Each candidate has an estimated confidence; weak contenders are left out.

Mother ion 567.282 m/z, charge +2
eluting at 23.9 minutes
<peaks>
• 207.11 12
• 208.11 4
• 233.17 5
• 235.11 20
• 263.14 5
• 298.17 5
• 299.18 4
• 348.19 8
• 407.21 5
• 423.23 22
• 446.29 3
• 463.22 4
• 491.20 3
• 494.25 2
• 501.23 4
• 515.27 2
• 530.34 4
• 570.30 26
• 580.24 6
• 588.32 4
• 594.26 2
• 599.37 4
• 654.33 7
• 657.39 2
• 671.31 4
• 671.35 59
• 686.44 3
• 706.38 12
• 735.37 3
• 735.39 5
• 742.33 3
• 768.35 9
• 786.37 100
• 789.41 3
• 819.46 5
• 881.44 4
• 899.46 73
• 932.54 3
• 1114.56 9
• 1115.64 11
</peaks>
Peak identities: 423.23 is y3 +FTR | 570.30 is y4 +F | 671.35 is y5 +T | 786.37 is y6 +D | 899.46 is y7 +L | 235.11 is b2 +SF | 348.19 is b3 +L | 463.22 is b4 +D | 654.33 is y5-NH3 | 768.35 is y6-H2O | 881.44 is y7-H2O | 207.11 is a2
Leading candidate: SFLDTFFTR (secure)
Molecular formula: C54H76N12O15 | Calculated mass: 1132.5553 Da | Intensity explained: 74% | Cleavages seen: 5 of 8 | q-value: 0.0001 | Residues the ladder does not order: S1-F2, F7-R9

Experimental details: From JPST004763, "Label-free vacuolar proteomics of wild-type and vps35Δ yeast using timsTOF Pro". Organism: Saccharomyces cerevisiae. Vacuoles were isolated from wild-type and vps35 deletion Saccharomyces cerevisiae grown to stationary phase and analysed by label-free proteomics. The aim was to identify retromer cargoes that accumulate in vacuoles when the retromer subunit Vps35 is missing. Sample conditions: strain: BY4741; material: isolated vacuoles; genotype: vps35 deletion; time: stationary phase. The digestion used trypsin. The peptides were measured on timsTOF Pro.